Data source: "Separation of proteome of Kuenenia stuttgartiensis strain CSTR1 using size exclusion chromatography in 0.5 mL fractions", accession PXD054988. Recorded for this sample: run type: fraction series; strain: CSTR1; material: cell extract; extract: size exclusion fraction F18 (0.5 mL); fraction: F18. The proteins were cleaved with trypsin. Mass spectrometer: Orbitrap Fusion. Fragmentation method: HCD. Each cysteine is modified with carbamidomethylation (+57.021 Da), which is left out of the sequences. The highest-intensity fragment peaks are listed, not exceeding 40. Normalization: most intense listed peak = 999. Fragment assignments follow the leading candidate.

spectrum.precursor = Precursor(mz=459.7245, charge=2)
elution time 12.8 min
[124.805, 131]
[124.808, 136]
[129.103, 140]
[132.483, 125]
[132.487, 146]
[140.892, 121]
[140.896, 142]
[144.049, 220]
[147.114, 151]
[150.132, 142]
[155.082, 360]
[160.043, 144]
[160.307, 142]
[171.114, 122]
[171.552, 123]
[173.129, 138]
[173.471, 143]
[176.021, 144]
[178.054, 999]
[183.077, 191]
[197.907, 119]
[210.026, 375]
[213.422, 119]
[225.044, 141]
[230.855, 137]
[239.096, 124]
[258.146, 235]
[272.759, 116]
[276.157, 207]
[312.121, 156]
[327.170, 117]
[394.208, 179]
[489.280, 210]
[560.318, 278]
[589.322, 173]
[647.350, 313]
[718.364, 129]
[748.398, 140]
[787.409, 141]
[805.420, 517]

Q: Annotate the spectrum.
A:
147.114: y1
276.157: y2
589.322: y5
718.364: y6
129.103: y1-H2O
258.146: y2-H2O
183.077: b2-H2O
312.121: b3-H2O

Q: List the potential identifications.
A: EAEEALEK 0.98